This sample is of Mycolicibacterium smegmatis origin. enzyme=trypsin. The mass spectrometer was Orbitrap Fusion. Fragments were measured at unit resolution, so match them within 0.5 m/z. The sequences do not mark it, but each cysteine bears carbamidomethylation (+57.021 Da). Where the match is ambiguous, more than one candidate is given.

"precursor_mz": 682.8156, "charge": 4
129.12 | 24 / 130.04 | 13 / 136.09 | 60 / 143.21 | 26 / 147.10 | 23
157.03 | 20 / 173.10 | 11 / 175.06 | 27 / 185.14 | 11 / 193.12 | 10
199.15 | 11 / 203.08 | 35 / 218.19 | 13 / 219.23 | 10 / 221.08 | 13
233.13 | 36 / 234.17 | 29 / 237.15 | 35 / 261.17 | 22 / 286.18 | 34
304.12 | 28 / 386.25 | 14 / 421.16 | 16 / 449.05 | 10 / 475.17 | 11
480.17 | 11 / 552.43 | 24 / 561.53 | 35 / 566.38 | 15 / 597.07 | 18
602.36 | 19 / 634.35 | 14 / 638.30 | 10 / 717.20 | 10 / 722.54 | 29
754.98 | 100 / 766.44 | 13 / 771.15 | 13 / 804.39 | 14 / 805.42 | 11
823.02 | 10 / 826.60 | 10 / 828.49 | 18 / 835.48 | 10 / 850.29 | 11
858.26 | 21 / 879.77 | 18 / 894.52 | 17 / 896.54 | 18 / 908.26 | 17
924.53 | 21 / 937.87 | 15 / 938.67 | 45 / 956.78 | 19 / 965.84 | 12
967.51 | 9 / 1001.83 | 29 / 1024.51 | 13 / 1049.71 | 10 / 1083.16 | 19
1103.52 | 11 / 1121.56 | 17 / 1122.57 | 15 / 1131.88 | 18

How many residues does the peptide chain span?
Residues: 24.

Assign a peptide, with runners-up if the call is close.
SDTYPYVDIREDDVTMGHEATVSK
Match confidence: 99%
Other possibilities: nothing close

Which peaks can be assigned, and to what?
[(147.10, "y1"), (234.17, "y2"), (634.35, "y6"), (386.25, "y7^2+"), (828.49, "y8"), (638.30, "y12^2+"), (894.52, "y16^2+"), (1001.83, "y18^2+"), (1083.16, "y19^2+"), (1131.88, "y20^2+"), (754.98, "y20^3+"), (203.08, "b2"), (304.12, "b3"), (129.12, "y1-18"), (286.18, "b3-18"), (1103.52, "b19-18^2+"), (175.06, "a2"), (136.09, "immonium Y")]